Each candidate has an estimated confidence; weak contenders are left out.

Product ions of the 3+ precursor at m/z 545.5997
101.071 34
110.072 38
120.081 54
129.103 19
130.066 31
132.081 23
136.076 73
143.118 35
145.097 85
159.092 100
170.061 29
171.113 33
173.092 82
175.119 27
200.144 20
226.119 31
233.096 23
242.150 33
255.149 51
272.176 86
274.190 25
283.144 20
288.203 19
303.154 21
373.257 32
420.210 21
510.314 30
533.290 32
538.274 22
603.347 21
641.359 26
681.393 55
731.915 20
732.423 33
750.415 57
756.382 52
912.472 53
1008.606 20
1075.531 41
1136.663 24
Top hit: WLEMYGVDMHVVR
Est. probability: 0.99
Other candidates: -
Modifications: none; Molecular formula: C74H111N19O19S2; Precursor mass error: +1.7 ppm; Share of listed intensity explained: 39%; Bonds covered: 8 of 12; Residues the ladder does not order: W1-M4, G6-V7
Peak annotations: [(175.119, "y(1)"), (274.190, "y(2)"), (373.257, "y(3)"), (510.314, "y(4)"), (641.359, "y(5)"), (756.382, "y(6)"), (912.472, "y(8)"), (1075.531, "y(9)"), (538.274, "y(9)^2"), (272.176, "a(2)"), (110.072, "H immonium"), (136.076, "Y immonium"), (159.092, "W immonium")]

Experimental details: Derived from Homo sapiens. Sample details: strain: MCF7; material: cell line. Enzyme: trypsin. Fragmentation | HCD.